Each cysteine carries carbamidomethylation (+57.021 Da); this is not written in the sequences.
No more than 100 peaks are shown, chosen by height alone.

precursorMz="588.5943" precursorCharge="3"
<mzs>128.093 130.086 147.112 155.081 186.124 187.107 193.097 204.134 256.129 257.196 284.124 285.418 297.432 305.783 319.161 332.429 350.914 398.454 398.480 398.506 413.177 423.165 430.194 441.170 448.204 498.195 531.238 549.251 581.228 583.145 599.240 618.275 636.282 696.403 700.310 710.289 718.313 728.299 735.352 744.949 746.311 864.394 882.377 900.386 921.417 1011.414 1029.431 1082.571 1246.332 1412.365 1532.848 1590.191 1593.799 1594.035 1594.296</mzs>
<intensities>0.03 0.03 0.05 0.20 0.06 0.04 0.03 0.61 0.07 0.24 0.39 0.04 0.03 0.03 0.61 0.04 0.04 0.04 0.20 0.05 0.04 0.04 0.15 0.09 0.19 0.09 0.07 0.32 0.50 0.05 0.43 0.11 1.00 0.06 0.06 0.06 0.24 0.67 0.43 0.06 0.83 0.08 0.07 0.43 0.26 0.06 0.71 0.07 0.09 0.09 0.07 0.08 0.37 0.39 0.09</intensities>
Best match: DSTHGTFPGEVSTEN[Deamidated]GK (0.99)
Mods: deamidation on N15 | Chemical formula: C73H110N20O31 | Calculated monoisotopic mass: 1762.7646 Da | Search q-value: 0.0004 | Residues the ladder does not order: D1-H4
What each peak is: y1-NH3 (130.09) | y1 (147.11) | int(PG) (155.08) | y2-H2O (186.12) | y2-NH3 (187.11) | y2 (204.13) | int(PGE) (284.12) | y3 (319.16) | b8-H2O 2+ (413.18) | b4-H2O (423.17) | y4-H2O (430.19) | b4 (441.17) | y4 (448.20) | b5 (498.20) | y5-H2O (531.24) | y5 (549.25) | b6-H2O (581.23) | b6 (599.24) | y6-H2O (618.28) | y6 (636.28) | a7 (718.31) | b7-H2O (728.30) | y7 (735.35) | b7 (746.31) | y8 (864.39) | b9-H2O (882.38) | b9 (900.39) | y9 (921.42) | b10-H2O (1011.41) | b10 (1029.43)

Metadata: The sample originates from Schistosoma mansoni. The sample: material: esophageal fragment of adult worm; time: adult, 45 days after mouse infection. The sample was digested using trypsin. Acquisition was done on Q Exactive HF.